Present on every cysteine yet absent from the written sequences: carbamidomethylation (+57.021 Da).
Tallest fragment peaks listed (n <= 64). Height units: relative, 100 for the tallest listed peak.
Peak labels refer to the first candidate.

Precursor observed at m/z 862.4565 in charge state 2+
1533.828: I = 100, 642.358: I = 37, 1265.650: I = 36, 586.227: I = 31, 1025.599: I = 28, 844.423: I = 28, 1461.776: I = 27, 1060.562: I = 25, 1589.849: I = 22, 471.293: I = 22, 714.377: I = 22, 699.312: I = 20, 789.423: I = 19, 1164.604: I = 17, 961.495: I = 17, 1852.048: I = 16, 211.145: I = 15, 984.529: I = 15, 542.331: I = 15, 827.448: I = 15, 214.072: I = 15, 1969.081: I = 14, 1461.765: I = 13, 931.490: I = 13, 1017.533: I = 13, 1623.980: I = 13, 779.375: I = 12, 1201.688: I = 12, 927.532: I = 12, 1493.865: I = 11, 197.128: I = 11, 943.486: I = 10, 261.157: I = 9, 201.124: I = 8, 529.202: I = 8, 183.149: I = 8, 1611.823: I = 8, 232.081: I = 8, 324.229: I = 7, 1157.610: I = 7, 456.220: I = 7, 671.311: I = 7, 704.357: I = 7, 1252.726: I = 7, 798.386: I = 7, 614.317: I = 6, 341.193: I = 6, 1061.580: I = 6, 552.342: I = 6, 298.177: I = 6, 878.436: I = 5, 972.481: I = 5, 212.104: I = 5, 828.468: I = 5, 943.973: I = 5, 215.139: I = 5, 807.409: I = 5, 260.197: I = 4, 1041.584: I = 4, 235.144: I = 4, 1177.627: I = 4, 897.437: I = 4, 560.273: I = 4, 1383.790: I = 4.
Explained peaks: {"y2 +NK": 261.157, "y6": 642.358, "y7 +F": 789.423, "y9 +DI": 1017.533, "y10 +F": 1164.604, "y11 +T": 1265.650, "y13 +PV": 1461.776, "a2": 235.144}
Likeliest peptide: VYPVTFDIFPGNLNK
Conf.: secure, 99%
Modified residues: none
Elemental formula: C83H122N18O22
Theoretical neutral mass: 1722.8981 Da
Backbone bonds with an ion: 7 of 14
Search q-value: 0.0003
Protein match: Candidate alpha-glycosidase Glycoside hydrolase family 31 (Fjoh_4430, A5FBI1)
Order not shown by the fragments: V1-Y2, P3-V4, D7-I8, P10-L13, N14-K15

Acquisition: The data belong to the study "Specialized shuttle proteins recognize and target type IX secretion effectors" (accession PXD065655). This one is from Flavobacterium johnsoniae. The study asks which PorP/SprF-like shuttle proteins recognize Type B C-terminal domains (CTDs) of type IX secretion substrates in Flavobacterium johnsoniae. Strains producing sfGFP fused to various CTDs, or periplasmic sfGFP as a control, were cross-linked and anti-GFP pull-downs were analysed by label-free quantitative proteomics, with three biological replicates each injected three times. Recorded for this sample: strain: CJ1827 (streptomycin-resistant derivative of ATCC 17061); material: cell lysate; medium: Casitone Yeast Extract (CYE); extract: anti-GFP co-immunoprecipitation after DSSO cross-linking. Protease: trypsin. MS/MS acquired on Q Exactive Plus. Charge deconvolution was applied to those fragments whose charge was readable.